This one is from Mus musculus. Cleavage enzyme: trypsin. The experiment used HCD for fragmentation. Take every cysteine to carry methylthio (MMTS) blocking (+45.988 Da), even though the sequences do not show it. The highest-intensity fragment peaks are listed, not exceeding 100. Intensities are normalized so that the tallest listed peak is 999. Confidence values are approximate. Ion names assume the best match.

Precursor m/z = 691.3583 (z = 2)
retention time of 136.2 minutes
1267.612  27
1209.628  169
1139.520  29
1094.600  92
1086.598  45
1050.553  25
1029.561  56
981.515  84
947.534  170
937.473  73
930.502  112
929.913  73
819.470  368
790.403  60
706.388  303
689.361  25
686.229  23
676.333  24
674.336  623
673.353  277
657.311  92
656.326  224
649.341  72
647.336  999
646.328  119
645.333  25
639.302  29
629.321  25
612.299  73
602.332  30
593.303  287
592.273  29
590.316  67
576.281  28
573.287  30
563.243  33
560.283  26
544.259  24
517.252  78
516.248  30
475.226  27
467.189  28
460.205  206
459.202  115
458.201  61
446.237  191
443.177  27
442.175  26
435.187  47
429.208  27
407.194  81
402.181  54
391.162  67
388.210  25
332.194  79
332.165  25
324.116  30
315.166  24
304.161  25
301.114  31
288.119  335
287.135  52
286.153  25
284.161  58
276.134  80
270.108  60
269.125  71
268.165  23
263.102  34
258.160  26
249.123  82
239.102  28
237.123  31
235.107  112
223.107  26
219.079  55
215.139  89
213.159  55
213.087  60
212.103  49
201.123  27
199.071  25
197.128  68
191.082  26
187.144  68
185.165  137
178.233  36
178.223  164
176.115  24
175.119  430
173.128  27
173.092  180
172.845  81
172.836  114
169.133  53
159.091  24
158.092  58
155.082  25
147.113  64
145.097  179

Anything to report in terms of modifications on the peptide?
No, there is none to report.

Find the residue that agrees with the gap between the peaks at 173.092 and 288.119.
With a residue mass of 115.027, aspartate (D) matches the gap of 115.027.

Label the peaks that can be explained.
y1	147.113
y3	332.194
y4	446.237
y5	593.303
y6	706.388
y7	819.470
y8	947.534
y9	1094.600
y10	1209.628
b2	173.092
b3	288.119
b4	435.187
b5	563.243
b6	676.333
y2-NH3	201.123
y3-NH3	315.166
y4-NH3	429.208
y5-NH3	576.281
y6-NH3	689.361
y8-NH3	930.502
b2-H2O	155.082
b3-H2O	270.108
a2	145.097
a4	407.194
int. DFQ	391.162

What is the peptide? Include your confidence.
TADFQLLFNNAK
Probability correct: 99%

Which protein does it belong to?
Protein polybromo-1 (Pbrm1, Q8BSQ9), residues 113 to 124.

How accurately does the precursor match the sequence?
The mass error is -1.2 ppm, as the calculated m/z is 691.3592.